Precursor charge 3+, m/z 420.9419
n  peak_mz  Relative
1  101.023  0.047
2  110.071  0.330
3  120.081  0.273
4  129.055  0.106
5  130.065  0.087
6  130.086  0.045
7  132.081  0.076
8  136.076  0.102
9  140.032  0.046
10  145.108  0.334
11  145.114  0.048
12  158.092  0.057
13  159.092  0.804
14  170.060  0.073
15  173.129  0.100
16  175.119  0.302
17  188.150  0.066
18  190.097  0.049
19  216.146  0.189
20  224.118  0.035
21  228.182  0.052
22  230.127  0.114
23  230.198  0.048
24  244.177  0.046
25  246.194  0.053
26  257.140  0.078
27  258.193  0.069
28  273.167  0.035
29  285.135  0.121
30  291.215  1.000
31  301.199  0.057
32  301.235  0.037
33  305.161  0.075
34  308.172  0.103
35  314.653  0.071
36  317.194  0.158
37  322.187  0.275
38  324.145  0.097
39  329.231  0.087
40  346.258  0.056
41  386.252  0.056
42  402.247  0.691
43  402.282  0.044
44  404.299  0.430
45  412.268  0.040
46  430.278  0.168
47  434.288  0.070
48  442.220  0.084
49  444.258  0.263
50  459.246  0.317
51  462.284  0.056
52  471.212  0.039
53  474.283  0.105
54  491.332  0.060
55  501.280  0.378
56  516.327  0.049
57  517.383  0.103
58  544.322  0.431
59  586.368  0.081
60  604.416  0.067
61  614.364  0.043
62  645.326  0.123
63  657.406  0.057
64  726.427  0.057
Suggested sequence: (itraq4)-ATLNLSLLK(itraq4) (0.99)
PTMs: an iTRAQ 4-plex tag on the N-terminus and an iTRAQ 4-plex tag on K9
Calculated monoisotopic mass: 1259.8057 Da
Error: -1.4 ppm
Bond coverage: 8 of 8
Source protein: Thiosulfate sulfurtransferase (Tst, P52196)
Position in protein: 155-163
Protein's organism: Mus musculus
Neutral mass: 1259.804 Da
Order not shown by the fragments: none
Labelled peaks:
ion	m/z
y1	291.215
y2	404.299
y3	517.383
y4	604.416
b1	216.146
b2	317.194
b3	430.278
b4	544.322
b5	657.406
b3-H2O	412.268
b6-H2O	726.427
a1	188.150
a3	402.282
a4	516.327
whole tag	145.108

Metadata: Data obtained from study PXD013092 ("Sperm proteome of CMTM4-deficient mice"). The sample was sourced from Mus musculus. Conditions of this sample: material: sperm; itraq mix: Cmtm4 knockout and wild type. Cleaved with trypsin. Measured on Q Exactive.